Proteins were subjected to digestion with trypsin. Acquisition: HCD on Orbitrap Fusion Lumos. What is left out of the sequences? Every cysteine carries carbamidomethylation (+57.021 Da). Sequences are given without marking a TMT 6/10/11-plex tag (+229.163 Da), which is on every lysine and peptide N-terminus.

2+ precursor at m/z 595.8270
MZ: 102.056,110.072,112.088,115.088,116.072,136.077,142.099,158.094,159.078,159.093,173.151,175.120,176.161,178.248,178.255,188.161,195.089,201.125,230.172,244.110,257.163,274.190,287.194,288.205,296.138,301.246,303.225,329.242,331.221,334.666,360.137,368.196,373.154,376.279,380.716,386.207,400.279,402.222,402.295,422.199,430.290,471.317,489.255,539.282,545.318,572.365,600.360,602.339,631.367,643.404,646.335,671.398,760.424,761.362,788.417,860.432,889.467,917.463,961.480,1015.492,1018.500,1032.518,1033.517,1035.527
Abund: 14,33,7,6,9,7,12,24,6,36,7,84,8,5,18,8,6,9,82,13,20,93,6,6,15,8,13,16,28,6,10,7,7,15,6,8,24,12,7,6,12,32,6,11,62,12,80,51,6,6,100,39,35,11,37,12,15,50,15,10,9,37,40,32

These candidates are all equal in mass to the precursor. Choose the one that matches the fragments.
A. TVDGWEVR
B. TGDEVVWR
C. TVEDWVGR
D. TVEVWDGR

TVDGWEVR, labeled A.

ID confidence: 99%
Labelled peaks: 646.335 -> y5, 274.190 -> y2, 175.120 -> y1, 230.172 -> tag ion, 545.318 -> b3, 602.339 -> b4, 917.463 -> b6, 788.417 -> b5, 159.093 -> immonium W, 760.424 -> a5, 331.221 -> b1, 158.094 -> y1-NH3, 257.163 -> y2-NH3, 889.467 -> a6, 102.056 -> immonium E, 303.225 -> a1, 244.110 -> int. GW, 860.432 -> y7, 430.290 -> b2, 761.362 -> y6, 386.207 -> y3-NH3, 402.295 -> a2, 373.154 -> int. GWE, 112.088 -> immonium R-NH3